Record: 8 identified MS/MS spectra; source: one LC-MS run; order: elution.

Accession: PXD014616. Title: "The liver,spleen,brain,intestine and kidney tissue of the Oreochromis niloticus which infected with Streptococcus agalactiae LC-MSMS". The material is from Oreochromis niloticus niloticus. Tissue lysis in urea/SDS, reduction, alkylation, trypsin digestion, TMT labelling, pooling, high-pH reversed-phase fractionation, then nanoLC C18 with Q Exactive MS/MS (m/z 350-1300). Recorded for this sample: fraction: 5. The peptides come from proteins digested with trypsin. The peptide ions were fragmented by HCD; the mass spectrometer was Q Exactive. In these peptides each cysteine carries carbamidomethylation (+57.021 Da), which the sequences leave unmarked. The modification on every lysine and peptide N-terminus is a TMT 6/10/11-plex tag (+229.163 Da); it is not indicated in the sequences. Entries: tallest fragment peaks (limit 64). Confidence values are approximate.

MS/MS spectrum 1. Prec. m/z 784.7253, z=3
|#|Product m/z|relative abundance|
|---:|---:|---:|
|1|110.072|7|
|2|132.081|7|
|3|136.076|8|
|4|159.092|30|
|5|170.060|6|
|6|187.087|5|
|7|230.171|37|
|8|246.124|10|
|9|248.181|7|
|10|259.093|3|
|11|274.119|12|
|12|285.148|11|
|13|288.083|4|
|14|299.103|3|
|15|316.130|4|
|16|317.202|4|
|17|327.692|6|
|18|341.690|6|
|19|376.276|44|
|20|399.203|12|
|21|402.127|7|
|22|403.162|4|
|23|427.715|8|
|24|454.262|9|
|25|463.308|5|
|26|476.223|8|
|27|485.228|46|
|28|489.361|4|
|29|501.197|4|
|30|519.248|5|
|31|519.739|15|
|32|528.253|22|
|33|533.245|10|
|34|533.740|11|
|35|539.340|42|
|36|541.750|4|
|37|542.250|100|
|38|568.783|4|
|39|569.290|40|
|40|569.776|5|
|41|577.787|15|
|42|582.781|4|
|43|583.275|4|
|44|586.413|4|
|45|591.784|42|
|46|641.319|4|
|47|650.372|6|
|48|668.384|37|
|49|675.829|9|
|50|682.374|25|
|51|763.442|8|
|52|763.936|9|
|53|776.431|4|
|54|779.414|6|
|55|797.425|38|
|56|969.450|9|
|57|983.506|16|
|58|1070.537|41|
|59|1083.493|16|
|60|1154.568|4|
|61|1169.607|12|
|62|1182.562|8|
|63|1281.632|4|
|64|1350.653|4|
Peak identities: imm(H) (110.072), imm(Y) (136.076), imm(W) (159.092), intact tag (230.171), internal-SW-CO (246.124), internal-EE (259.093), internal-SW (274.119), b3++ (285.148), internal-N[Deamidated]GD (288.083), internal-WE (316.130), b1 (317.202), b4++ (341.690), y1 (376.276), b5++ (399.203), internal-N[Deamidated]GDN (402.127), internal-SWE (403.162), b6++ (427.715), b2 (454.262), b7-H2O++ (476.223), b7++ (485.228), b8-H2O++ (533.245), b8-NH3++ (533.740), y2 (539.340), b8++ (542.250), b3 (569.290), b9-H2O++ (582.781), b9-NH3++ (583.275), b9++ (591.784), b10++ (641.319), y3-H2O (650.372), y3 (668.384), b11-H2O++ (675.829), b4 (682.374), y4-H2O (779.414), y4 (797.425), b7 (969.450), y5 (983.506), y6 (1070.537), b8 (1083.493), a9 (1154.568), y7 (1169.607), b9 (1182.562), b10 (1281.632), b11-H2O (1350.653)
Best candidate: SHDLN[Deamidated]GDNVVSWEEYK selected as M+1
Confidence in the match: fairly high
Modifications: deamidation on N5 | Calculated monoisotopic mass: 2350.1483 Da | Matched intensity: 85% | From protein: Calumenin b (calub, I3KCN5) | Protein positions: 118-133

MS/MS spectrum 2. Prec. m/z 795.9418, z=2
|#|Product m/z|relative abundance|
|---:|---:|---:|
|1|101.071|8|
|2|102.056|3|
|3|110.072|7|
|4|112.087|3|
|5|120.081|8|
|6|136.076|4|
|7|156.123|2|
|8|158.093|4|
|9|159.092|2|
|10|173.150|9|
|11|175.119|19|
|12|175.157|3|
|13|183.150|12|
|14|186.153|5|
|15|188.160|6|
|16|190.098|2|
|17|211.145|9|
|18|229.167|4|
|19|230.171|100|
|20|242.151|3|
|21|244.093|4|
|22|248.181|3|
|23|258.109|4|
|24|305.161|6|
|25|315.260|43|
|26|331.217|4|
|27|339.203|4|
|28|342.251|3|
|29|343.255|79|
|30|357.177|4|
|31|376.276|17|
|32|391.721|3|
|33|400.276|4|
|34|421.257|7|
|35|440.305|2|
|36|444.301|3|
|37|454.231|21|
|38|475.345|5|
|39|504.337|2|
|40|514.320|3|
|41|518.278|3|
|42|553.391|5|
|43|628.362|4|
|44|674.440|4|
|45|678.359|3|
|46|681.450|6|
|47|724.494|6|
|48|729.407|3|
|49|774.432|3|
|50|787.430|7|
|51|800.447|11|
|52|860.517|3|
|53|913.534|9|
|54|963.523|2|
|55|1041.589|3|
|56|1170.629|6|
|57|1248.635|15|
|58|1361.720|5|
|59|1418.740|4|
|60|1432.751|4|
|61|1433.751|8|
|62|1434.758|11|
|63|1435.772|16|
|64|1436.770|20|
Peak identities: imm(Q) (101.071), imm(E) (102.056), imm(R-NH3) (112.087), imm(F) (120.081), y1-NH3 (158.093), y1 (175.119), intact tag (230.171), y2-NH3 (305.161), a1 (315.260), b1 (343.255), internal-QEV (357.177), b2 (400.276), y3 (421.257), b3 (514.320), b4 (628.362), y5 (678.359), b5 (729.407), p-NH3++ (787.430), b6 (800.447), b7 (913.534), y8 (963.523), b8 (1041.589), b9 (1170.629), y11 (1248.635)
Best candidate: IGNNTAIQEVFR
Confidence in the match: high
Modifications: only the fixed ones | Calculated monoisotopic mass: 1589.8728 Da | Precursor error: -2.4 ppm | Matched intensity: 59% | From protein: Tubulin beta chain (tubb1, I3K020) | Protein positions: 368-379

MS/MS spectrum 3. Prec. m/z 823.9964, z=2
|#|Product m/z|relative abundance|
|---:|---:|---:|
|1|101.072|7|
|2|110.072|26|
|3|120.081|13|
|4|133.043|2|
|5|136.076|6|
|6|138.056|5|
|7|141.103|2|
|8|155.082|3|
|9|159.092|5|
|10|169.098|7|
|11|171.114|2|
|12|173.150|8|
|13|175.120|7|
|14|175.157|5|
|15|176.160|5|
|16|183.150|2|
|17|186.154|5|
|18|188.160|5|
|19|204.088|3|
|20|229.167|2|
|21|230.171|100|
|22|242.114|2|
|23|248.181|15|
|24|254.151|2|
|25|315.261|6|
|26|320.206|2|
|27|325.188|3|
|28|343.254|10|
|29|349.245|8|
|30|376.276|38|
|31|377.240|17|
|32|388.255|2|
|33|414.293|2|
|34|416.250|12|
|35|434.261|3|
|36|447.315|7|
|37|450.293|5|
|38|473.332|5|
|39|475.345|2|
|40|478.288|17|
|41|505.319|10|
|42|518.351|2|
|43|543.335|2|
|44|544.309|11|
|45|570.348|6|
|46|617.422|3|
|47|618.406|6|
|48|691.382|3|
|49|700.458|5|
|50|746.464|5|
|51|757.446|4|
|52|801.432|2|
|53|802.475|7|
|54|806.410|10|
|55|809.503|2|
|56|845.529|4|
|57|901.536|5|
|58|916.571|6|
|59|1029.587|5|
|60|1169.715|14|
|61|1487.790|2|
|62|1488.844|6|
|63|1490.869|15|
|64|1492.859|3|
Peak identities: imm(Q) (101.072), imm(F) (120.081), intact tag (230.171), internal-PGV (254.151), internal-PGVA (325.188), a1 (349.245), y1 (376.276), b1 (377.240), a2 (450.293), b2 (478.288), y2 (505.319), y3 (618.406), y4 (746.464), b6 (802.475), y5 (845.529), b7 (901.536), y6 (916.571), b8 (1029.587), y9 (1169.715)
Best candidate: FTPGVAVQLEK
Confidence in the match: high
Modifications: only the fixed ones | Calculated monoisotopic mass: 1645.9809 Da | Precursor error: -1.6 ppm | Matched intensity: 53% | From protein: Small nuclear ribonucleoprotein polypeptide A' (SNRPA1, I3JZQ4) | Protein positions: 181-191

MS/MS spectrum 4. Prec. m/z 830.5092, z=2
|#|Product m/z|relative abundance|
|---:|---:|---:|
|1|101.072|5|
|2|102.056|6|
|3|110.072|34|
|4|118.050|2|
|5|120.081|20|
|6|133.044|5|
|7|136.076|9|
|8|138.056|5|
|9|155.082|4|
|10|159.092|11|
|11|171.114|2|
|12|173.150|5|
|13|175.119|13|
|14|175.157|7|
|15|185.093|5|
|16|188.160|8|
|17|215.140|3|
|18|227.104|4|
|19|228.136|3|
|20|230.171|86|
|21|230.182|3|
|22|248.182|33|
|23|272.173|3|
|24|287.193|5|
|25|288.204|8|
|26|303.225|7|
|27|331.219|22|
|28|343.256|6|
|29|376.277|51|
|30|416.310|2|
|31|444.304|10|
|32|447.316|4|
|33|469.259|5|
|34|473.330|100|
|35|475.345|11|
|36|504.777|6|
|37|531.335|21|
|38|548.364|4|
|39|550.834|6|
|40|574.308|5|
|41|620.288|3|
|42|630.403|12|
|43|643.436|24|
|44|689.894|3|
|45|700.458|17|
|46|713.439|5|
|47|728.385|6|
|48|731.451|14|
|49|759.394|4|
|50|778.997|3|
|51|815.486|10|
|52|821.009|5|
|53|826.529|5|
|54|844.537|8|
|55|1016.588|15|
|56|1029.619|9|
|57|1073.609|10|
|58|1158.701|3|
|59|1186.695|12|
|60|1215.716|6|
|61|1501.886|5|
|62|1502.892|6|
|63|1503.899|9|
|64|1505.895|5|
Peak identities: internal-IG (171.114), internal-TI (215.140), intact tag (230.171), a1 (303.225), b1 (331.219), y1 (376.277), a2 (416.310), b2 (444.304), y2 (473.330), b3 (531.335), b4 (630.403), y4 (643.436), b5-H2O (713.439), b5 (731.451), y6 (815.486), p-H2O++ (821.009), b6-H2O (826.529), b6 (844.537), b8 (1016.588), y8 (1029.619), b9 (1073.609), a10 (1158.701), b10 (1186.695), y10 (1215.716)
Best candidate: TLSVTIGDGLPK selected as M+1
Confidence in the match: high
Modifications: only the fixed ones | Calculated monoisotopic mass: 1658.0020 Da | Matched intensity: 59% | From protein: Osteoclast-stimulating factor 1 (MYO1F, I3JUV4) | Protein positions: 907-918

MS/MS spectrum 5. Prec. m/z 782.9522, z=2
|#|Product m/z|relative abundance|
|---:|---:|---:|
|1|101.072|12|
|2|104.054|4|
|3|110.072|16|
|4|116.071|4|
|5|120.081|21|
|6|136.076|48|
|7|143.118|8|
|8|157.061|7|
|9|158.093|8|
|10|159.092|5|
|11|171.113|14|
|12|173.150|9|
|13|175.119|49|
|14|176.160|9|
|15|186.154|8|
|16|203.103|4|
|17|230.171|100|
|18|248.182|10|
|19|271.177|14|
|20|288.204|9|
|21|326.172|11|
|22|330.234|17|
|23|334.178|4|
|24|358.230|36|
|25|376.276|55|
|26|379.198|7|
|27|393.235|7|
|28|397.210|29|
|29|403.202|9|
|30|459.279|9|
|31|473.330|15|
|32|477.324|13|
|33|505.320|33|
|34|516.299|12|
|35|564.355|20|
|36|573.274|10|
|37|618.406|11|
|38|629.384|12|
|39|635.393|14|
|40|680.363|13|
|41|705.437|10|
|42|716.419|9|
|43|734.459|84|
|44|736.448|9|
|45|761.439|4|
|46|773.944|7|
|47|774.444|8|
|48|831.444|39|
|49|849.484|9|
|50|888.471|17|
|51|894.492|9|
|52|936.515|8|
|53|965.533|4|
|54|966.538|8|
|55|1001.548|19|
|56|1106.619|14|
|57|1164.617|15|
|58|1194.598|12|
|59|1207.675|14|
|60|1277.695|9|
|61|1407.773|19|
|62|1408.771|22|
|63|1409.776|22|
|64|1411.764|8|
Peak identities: imm(Q) (101.072), imm(Y) (136.076), internal-GL-CO (143.118), y1-NH3 (158.093), internal-GL (171.113), y1 (175.119), intact tag (230.171), y2-NH3 (271.177), y2 (288.204), a1 (330.234), internal-GLY (334.178), b1 (358.230), b2 (459.279), b3 (516.299), y4 (564.355), b4 (629.384), b5 (716.419), y6 (734.459), p-H2O++ (773.944), p-NH3++ (774.444), b6 (831.444), y7 (849.484), b7 (888.471), y8 (936.515), b8 (1001.548), y10 (1106.619), b9 (1164.617), y11 (1207.675), b10 (1277.695)
Best candidate: QTGLSN[Deamidated]GLYLLR
Confidence in the match: high
Modifications: deamidation on N6 | Calculated monoisotopic mass: 1563.8823 Da | Precursor error: +4.8 ppm | Matched intensity: 58% | From protein: Tyrosine-protein kinase (SYK, I3JZ29) | Protein positions: 26-37

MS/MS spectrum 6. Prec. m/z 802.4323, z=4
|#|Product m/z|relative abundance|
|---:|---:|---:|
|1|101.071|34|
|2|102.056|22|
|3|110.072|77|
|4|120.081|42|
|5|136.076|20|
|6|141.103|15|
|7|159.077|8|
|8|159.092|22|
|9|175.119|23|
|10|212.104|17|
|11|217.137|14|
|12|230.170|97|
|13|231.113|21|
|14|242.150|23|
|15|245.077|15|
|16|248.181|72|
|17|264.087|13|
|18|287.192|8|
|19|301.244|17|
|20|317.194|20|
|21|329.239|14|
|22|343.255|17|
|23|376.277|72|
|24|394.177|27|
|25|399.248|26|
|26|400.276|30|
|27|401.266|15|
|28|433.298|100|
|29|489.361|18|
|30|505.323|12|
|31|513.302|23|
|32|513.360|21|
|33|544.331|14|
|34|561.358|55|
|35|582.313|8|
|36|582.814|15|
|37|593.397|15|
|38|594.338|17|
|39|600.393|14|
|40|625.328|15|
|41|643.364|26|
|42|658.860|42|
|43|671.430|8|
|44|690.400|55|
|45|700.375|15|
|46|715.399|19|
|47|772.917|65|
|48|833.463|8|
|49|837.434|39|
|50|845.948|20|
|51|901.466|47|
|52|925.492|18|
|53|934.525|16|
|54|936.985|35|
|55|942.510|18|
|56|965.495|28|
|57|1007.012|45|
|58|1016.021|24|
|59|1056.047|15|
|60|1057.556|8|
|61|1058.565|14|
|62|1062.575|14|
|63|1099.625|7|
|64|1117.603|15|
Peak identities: imm(Q) (101.071), imm(E) (102.056), internal-GT (159.077), intact tag (230.170), internal-IQ (242.150), internal-DE (245.077), a1 (301.244), b1 (329.239), y1 (376.277), b3++ (401.266), y2 (433.298), y3-NH3 (544.331), y3 (561.358), b6++ (594.338), b7++ (658.860), y4 (690.400), b8++ (715.399), b9++ (772.917), b10++ (837.434), b11++ (901.466), y6 (934.525), b12++ (936.985), b13++ (965.495), b14-H2O++ (1007.012), b14++ (1016.021), y7 (1062.575)
Best candidate: VKDQEEELDEQAGTIQMLEQGK selected as M+1
Confidence in the match: high
Modifications: only the fixed ones | Calculated monoisotopic mass: 3204.6793 Da | Matched intensity: 55% | From protein: Myosin XVIIIA (MYO18A, A0A669DYK7) | Protein positions: 1534-1555

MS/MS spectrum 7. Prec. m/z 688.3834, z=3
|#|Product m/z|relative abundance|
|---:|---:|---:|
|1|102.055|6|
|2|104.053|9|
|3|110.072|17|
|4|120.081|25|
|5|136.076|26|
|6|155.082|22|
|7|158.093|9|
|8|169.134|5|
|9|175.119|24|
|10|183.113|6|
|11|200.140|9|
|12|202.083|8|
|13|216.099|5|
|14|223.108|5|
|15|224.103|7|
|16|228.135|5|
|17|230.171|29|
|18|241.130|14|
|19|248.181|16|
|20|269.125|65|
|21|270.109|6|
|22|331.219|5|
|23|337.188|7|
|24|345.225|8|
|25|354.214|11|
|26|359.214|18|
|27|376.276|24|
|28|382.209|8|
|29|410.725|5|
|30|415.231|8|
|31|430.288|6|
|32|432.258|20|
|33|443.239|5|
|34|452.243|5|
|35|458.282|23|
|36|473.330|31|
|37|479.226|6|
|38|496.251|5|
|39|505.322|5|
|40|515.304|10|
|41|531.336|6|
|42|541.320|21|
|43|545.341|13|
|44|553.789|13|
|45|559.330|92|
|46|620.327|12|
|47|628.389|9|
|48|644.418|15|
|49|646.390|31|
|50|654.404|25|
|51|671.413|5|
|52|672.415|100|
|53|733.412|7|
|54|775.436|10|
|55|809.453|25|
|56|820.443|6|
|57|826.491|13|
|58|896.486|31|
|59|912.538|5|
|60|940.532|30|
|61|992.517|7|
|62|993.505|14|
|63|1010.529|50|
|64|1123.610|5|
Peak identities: imm(E) (102.055), imm(Y) (136.076), internal-PG (155.082), y1-NH3 (158.093), y1 (175.119), internal-NI-CO (200.140), internal-NS (202.083), internal-NI (228.135), intact tag (230.171), internal-PGN (269.125), a1 (331.219), y3 (345.225), b1 (359.214), internal-IPGN (382.209), y4-NH3 (415.231), a2 (430.288), y4 (432.258), b2 (458.282), internal-PGNIN (496.251), a3 (531.336), b3-H2O (541.320), y5 (545.341), b3 (559.330), a4 (644.418), y6 (646.390), b4-H2O (654.404), b4 (672.415), y7 (809.453), b6 (826.491), y8 (896.486), a7 (912.538), b7 (940.532), y9-H2O (992.517), y9-NH3 (993.505), y9 (1010.529), y10 (1123.610)
Best candidate: EVTIPGNINSYTISGLR
Confidence in the match: high
Modifications: only the fixed ones | Calculated monoisotopic mass: 2062.1262 Da | Precursor error: +1.1 ppm | Matched intensity: 73% | From protein: Fibronectin (FN1, I3J5Q9) | Protein positions: 641-657

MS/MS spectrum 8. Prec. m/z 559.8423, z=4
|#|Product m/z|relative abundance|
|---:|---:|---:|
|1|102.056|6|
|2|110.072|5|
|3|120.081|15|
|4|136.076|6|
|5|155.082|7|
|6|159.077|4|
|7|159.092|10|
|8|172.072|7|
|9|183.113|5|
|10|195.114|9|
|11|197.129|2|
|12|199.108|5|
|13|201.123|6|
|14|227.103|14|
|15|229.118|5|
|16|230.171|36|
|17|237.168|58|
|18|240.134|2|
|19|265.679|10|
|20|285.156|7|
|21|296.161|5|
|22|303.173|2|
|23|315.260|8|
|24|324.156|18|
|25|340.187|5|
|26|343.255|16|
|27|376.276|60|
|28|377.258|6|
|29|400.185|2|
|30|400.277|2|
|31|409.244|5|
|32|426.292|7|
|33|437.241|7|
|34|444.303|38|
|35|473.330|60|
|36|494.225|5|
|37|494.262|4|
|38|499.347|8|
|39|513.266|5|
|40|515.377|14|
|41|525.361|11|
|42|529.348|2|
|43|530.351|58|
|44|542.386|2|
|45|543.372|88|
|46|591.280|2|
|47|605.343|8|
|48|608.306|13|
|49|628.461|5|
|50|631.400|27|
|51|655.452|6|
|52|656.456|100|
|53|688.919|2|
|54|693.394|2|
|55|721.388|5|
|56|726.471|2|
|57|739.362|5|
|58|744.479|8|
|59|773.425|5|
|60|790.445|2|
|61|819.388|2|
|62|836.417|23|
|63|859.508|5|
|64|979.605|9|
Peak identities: imm(E) (102.056), internal-GP (155.082), internal-TG (159.077), internal-GN (172.072), internal-TV-H2O (183.113), internal-PP (195.114), internal-PE-CO (199.108), internal-TV (201.123), internal-PE (227.103), internal-LD (229.118), intact tag (230.171), y2++ (237.168), y3++ (265.679), internal-LGN (285.156), a1 (315.260), internal-PPE (324.156), internal-PEL (340.187), b1 (343.255), y1 (376.276), internal-GNLD (400.185), b2-H2O (426.292), internal-LPPE (437.241), b2 (444.303), y2 (473.330), internal-PPELG (494.262), a3 (515.377), b3-H2O (525.361), y3 (530.351), b3 (543.372), internal-PPELGN (608.306), a4 (628.461), y4 (631.400), b4 (656.456), y11++ (693.394), y5-H2O (726.471), y5 (744.479), y13++ (790.445), y6 (859.508), b7 (979.605)
Best candidate: LTVLPPELGNLDLTGPK selected as M+1
Confidence in the match: high
Modifications: only the fixed ones | Calculated monoisotopic mass: 2234.3292 Da | Matched intensity: 84% | From protein: Ras suppressor protein 1 (RSU1, I3KD10) | Protein positions: 198-214